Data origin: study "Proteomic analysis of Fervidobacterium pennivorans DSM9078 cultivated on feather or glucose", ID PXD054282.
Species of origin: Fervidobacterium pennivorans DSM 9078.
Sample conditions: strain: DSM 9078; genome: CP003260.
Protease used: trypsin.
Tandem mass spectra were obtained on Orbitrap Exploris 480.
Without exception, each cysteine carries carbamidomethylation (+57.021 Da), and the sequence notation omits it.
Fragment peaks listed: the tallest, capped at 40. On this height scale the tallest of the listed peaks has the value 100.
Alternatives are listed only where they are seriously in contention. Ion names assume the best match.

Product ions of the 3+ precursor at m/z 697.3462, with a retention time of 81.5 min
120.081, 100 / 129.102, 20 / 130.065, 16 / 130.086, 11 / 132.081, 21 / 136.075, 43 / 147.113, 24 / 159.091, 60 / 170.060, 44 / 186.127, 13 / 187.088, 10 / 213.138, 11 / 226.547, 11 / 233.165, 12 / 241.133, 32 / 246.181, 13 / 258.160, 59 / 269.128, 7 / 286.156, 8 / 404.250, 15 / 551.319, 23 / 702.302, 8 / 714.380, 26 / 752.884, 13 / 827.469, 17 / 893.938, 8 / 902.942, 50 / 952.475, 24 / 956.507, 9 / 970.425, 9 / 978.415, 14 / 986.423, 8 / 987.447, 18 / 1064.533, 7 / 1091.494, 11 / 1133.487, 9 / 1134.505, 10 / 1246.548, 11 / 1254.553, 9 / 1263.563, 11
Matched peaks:
m/z 147.113: y1 +K
m/z 246.181: y2 +V
m/z 404.250: y4 +GT
m/z 551.319: y5 +F
m/z 714.380: y6 +Y
m/z 827.469: y7 +L
m/z 956.507: y8 +E
m/z 902.942: y15²⁺
m/z 952.475: y16²⁺ +V
m/z 286.156: b2 +WV
m/z 987.447: b8
m/z 1263.563: b10 +FE
m/z 129.102: y1-H2O
m/z 130.086: y1-NH3
m/z 893.938: y15-H2O²⁺
m/z 970.425: b8-NH3
m/z 258.160: a2
m/z 120.081: F immonium
m/z 136.075: Y immonium
m/z 159.091: W immonium
Putative IDs:
1. WVSERAEEFELYFGTVK (confidence 99%)
Calculated mass: 2089.0157 Da; Precursor error: +0.5 ppm; Bond coverage: 10 of 16; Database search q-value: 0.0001; Species: Fervidobacterium pennivorans; Observed mass: 2089.017 Da; Order not fixed by the main ion series: S3-E8, G14-T15